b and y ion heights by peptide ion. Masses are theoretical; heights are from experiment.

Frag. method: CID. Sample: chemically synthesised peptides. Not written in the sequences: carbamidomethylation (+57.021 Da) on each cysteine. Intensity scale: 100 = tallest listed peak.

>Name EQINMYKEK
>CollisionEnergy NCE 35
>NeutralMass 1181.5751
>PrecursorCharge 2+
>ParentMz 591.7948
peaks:
1) 258.108 : 23 "b2"
2) 276.155 : 15 "y2"
3) 371.193 : 15 "b3"
4) 406.702 : 2 "y6²⁺"
5) 454.221 : 3 "b7²⁺"
6) 463.244 : 29 "y7²⁺"
7) 485.235 : 17 "b4"
8) 518.742 : 100 "b8²⁺"
9) 527.273 : 9 "y8²⁺"
10) 567.314 : 5 "y4"
11) 616.276 : 2 "b5"
12) 698.354 : 2 "y5"
13) 779.339 : 1 "b6"
14) 812.397 : 100 "y6"
15) 907.434 : 5 "b7"
16) 925.481 : 51 "y7"
17) 1036.477 : 8 "b8"

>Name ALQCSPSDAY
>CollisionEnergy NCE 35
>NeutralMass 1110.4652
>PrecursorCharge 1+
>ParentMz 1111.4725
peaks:
1) 473.218 : 3 "b4"
2) 552.230 : 73 "y5"
3) 560.250 : 17 "b5"
4) 639.262 : 27 "y6"
5) 657.302 : 6 "b6"
6) 744.334 : 6 "b7"
7) 799.293 : 23 "y7"
8) 859.361 : 32 "b8"
9) 927.351 : 26 "y8"
10) 930.399 : 100 "b9"
11) 1040.435 : 1 "y9"

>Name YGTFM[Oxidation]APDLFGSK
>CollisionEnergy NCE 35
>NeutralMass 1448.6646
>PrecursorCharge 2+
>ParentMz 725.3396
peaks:
1) 221.092 : 4 "b2"
2) 291.166 : 13 "y3"
3) 322.140 : 8 "b3"
4) 438.235 : 19 "y4"
5) 469.208 : 5 "b4"
6) 491.239 : 4 "y9²⁺"
7) 551.319 : 16 "y5"
8) 564.773 : 22 "y10²⁺"
9) 615.297 : 16 "y11²⁺"
10) 616.244 : 18 "b5"
11) 643.808 : 4 "y12²⁺"
12) 666.346 : 3 "y6"
13) 687.281 : 19 "b6"
14) 763.398 : 100 "y7"
15) 784.333 : 1 "b7"
16) 834.436 : 89 "y8"
17) 899.360 : 9 "b8"
18) 981.471 : 60 "y9"
19) 1012.444 : 7 "b9"
20) 1128.539 : 15 "y10"
21) 1159.513 : 10 "b10"
22) 1216.534 : 2 "b11"
23) 1229.587 : 1 "y11"
24) 1286.609 : 3 "y12"
25) 1303.566 : 2 "b12"

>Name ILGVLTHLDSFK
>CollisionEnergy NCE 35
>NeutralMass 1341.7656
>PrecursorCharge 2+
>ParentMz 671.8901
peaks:
1) 227.175 : 10 "b2"
2) 284.197 : 14 "b3"
3) 294.181 : 2 "y2"
4) 381.213 : 18 "y3"
5) 383.265 : 16 "b4"
6) 424.219 : 2 "y7²⁺"
7) 480.761 : 5 "y8²⁺"
8) 481.787 : 2 "b9²⁺"
9) 496.240 : 15 "y4"
10) 525.303 : 1 "b10²⁺"
11) 530.295 : 5 "y9²⁺"
12) 558.806 : 100 "y10²⁺"
13) 597.397 : 3 "b6"
14) 609.324 : 12 "y5"
15) 615.348 : 39 "y11²⁺"
16) 734.456 : 8 "b7"
17) 746.383 : 27 "y6"
18) 847.540 : 64 "b8"
19) 960.515 : 82 "y8"
20) 962.567 : 28 "b9"
21) 1049.599 : 3 "b10"
22) 1059.583 : 6 "y9"
23) 1116.605 : 45 "y10"
24) 1196.667 : 5 "b11"

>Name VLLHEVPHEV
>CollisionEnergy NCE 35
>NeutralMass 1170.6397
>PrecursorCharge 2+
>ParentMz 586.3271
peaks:
1) 213.160 : 8 "b2"
2) 247.129 : 2 "y2"
3) 326.244 : 4 "b3"
4) 355.179 : 2 "y6²⁺"
5) 384.188 : 14 "y3"
6) 394.737 : 3 "b7²⁺"
7) 423.709 : 35 "y7²⁺"
8) 463.303 : 49 "b4"
9) 480.251 : 48 "y8²⁺"
10) 481.241 : 28 "y4"
11) 527.788 : 100 "b9²⁺"
12) 536.793 : 26 "y9²⁺"
13) 580.309 : 4 "y5"
14) 592.345 : 9 "b5"
15) 691.414 : 37 "b6"
16) 709.352 : 15 "y6"
17) 788.466 : 4 "b7"
18) 846.410 : 14 "y7"
19) 925.525 : 12 "b8"
20) 959.495 : 6 "y8"

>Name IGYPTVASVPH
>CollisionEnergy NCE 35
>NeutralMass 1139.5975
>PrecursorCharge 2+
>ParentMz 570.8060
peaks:
1) 253.130 : 11 "y2"
2) 334.176 : 21 "b3"
3) 352.198 : 4 "y3"
4) 355.695 : 2 "y7²⁺"
5) 404.222 : 62 "y8²⁺"
6) 431.229 : 4 "b4"
7) 439.230 : 11 "y4"
8) 485.753 : 34 "y9²⁺"
9) 510.267 : 28 "y5"
10) 514.264 : 12 "y10²⁺"
11) 532.277 : 4 "b5"
12) 609.336 : 12 "y6"
13) 631.345 : 24 "b6"
14) 702.382 : 9 "b7"
15) 710.383 : 11 "y7"
16) 789.414 : 6 "b8"
17) 807.436 : 100 "y8"
18) 888.483 : 4 "b9"
19) 970.499 : 5 "y9"
20) 1027.521 : 4 "y10"

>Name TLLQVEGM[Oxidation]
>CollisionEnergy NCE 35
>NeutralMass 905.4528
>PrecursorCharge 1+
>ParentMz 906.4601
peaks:
1) 328.223 : 5 "b3"
2) 352.117 : 10 "y3"
3) 451.186 : 57 "y4"
4) 456.282 : 23 "b4"
5) 555.350 : 95 "b5"
6) 579.244 : 48 "y5"
7) 684.393 : 100 "b6"
8) 692.328 : 90 "y6"
9) 741.414 : 60 "b7"
10) 805.412 : 4 "y7"